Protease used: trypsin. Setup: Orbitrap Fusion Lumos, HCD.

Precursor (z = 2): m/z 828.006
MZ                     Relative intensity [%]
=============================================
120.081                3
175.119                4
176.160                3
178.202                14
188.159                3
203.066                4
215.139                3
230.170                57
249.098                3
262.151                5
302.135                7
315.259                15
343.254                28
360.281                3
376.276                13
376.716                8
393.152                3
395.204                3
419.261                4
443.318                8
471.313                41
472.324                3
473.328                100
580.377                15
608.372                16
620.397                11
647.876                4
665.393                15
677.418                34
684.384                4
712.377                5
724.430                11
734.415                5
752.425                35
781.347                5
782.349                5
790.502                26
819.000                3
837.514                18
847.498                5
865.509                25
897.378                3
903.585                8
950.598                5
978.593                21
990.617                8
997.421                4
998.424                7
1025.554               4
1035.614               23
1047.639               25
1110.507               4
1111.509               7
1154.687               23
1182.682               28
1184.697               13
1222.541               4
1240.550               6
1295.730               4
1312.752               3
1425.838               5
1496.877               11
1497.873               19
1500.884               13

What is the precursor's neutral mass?
1653.997 Da, from (m/z − 1.00728) × 2.

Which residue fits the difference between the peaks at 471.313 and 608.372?
For a gap of 137.059, the match is histidine (H), with residue mass 137.059.

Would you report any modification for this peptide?
Yes, specifically a TMT 6/10/11-plex tag on the N-terminus and a TMT 6/10/11-plex tag on K11.

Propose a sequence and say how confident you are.
(tmt)-LQHGSILGFPK(tmt), near certain

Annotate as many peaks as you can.
120.081 is imm F; 230.170 is whole tag; 315.259 is a1; 343.254 is b1; 376.276 is y1; 376.716 is b5++; 395.204 is internal-HGSI; 443.318 is a2; 471.313 is b2; 473.328 is y2; 580.377 is a3; 608.372 is b3; 620.397 is y3; 647.876 is y10-H2O++; 665.393 is b4; 677.418 is y4; 724.430 is a5; 734.415 is b5-H2O; 752.425 is b5; 790.502 is y5; 819.000 is parent-H2O++; 837.514 is a6; 847.498 is b6-H2O; 865.509 is b6; 903.585 is y6; 950.598 is a7; 978.593 is b7; 990.617 is y7; 1035.614 is b8; 1047.639 is y8; 1154.687 is a9; 1182.682 is b9; 1184.697 is y9; 1295.730 is y10-NH3; 1312.752 is y10

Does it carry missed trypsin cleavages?
Missed cleavages: none.

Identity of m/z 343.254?
m/z 343.254 is labelled b1, which refers to the first residue (L), charge 1+.

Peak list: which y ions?
y1, y2, y3, y4, y5, y6, y7, y8, y9 and y10.